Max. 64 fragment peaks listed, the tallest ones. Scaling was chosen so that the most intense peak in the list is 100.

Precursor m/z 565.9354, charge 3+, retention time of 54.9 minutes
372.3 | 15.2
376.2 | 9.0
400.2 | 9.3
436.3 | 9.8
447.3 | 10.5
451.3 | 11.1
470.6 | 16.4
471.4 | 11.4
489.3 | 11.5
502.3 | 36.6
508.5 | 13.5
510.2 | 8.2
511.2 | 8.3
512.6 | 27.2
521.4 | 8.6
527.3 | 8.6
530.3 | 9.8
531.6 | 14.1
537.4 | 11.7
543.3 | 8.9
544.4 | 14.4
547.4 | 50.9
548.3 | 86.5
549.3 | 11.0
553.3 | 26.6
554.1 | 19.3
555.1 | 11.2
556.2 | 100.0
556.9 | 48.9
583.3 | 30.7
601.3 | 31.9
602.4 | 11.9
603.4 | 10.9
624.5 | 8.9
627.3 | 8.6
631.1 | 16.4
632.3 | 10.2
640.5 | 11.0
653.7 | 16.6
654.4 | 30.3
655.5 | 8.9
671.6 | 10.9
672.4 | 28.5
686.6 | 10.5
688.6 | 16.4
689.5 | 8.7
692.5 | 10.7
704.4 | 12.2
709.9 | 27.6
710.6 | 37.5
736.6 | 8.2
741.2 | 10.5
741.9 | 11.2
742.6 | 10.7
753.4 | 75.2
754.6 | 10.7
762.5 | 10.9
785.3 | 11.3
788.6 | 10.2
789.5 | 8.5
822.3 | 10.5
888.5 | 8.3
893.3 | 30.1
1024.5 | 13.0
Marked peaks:
* 372.3 = y4
* 544.4 = y6
* 601.3 = y7
* 672.4 = y8
* 502.3 = y11++
* 640.5 = y13++
* 762.5 = y15++
* 530.3 = b5
* 822.3 = b7
* 893.3 = b8
* 447.3 = b8++
* 1024.5 = b9
* 548.3 = b10++
* 627.3 = b12++
* 527.3 = y6-NH3
* 602.4 = y7 isotope
Assignment: TAEDLYEAMAGTAPGAK (very high, 99%)
PTMs: none | Precursor mass error: +1.3 ppm | Intensity explained: 28% | Cleavages seen: 11 of 16 | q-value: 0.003 | Measured neutral mass: 1694.784 Da

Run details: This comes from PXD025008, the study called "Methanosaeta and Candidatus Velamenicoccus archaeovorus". The sample: run type: fraction series; organism: Methanosaeta and Candidatus Velamenicoccus archaeovorus (enrichment culture); material: cells; medium: methanogenic medium with limonene as carbon source; fraction: gel slice 10. Proteins were proteolysed with trypsin. The fragmentation method was CID, and the measurements were made on LTQ Orbitrap Velos. Fragment tolerance: 0.5 m/z.